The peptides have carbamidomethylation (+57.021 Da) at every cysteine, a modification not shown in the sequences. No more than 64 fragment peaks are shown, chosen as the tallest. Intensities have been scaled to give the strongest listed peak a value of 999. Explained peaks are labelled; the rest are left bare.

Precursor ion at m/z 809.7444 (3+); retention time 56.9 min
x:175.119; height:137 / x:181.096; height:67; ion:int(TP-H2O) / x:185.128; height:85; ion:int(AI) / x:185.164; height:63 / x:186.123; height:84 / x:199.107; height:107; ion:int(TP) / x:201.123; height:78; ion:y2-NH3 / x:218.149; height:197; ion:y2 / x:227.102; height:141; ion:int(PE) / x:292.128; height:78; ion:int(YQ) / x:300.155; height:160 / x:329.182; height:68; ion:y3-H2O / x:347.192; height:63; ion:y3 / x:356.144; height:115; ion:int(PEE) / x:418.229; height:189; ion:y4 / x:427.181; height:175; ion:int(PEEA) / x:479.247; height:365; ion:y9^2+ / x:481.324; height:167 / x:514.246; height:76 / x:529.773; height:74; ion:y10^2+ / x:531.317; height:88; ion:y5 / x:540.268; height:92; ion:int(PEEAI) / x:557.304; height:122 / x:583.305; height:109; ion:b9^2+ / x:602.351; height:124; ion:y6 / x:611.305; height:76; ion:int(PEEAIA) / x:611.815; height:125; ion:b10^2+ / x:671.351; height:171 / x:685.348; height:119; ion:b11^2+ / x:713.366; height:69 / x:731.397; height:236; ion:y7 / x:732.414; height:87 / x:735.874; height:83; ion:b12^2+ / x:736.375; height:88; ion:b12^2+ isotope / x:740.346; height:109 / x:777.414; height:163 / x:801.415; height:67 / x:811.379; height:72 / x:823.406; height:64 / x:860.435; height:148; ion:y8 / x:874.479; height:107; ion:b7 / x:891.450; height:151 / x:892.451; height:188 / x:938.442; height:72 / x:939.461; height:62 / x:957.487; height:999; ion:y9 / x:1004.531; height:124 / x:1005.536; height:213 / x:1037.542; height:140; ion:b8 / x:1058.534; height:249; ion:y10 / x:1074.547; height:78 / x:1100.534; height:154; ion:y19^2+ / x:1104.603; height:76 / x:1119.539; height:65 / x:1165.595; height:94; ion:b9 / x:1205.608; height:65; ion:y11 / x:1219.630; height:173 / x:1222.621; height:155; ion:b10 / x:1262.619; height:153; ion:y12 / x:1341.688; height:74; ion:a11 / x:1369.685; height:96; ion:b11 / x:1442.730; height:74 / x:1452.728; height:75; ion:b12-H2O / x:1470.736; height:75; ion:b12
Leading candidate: VKDFREVYQGFTPEEAIAEAK - 0.99
Molecular formula: C110H167N27O35 | Monoisotopic mass: 2426.2118 Da | Explained intensity: 66% | Cleavages seen: 14 of 20 | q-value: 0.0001 | Order taken from the database: V1-K2, D3-V7, A20-K21

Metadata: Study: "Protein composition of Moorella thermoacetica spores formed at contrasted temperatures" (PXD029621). In terms of species, the sample is from Moorella thermoacetica ATCC 39073. Experimental condition: strain: ATCC 39073; material: spores; treatment: sporulation at 55 °C; medium: meat liver agar; extract: total spore protein extract. The proteins were cleaved with trypsin. Mass spectrometer: Exactive Plus. Fragmentation method: HCD.